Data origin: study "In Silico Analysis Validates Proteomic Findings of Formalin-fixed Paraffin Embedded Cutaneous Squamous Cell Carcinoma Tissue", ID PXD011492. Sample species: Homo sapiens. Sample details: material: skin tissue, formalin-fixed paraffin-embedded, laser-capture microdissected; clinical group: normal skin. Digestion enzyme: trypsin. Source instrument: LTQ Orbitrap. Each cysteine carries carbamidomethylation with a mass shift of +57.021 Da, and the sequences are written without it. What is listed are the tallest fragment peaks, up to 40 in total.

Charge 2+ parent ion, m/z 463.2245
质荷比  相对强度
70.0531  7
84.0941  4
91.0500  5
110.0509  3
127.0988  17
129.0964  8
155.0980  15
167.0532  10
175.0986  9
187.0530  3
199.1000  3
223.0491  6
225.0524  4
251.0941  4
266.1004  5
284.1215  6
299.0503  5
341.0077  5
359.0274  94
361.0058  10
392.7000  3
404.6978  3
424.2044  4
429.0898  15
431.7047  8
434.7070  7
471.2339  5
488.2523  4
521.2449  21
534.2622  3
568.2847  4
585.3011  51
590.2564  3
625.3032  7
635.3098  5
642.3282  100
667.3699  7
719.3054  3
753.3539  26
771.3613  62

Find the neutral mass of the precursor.
924.434 Da; that is (m/z − 1.00728) times 2.

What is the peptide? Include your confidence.
GPEGPQGQR
Confidence: 99%
Alternative assignments: none

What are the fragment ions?
642.3282 [y6] | 771.3613 [y7] | 585.3011 [y5] | 753.3539 [y7-H2O] | 434.7070 [y8++] | 625.3032 [y6-NH3] | 284.1215 [b3] | 471.2339 [y4-NH3] | 488.2523 [y4] | 568.2847 [y5-NH3]

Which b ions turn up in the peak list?
b3.

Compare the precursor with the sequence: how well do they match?
Error in ppm: -7.4 (calculated m/z 463.2279).

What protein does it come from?
Collagen alpha-2(V) chain (COL5A2, P05997), residues 396 to 404.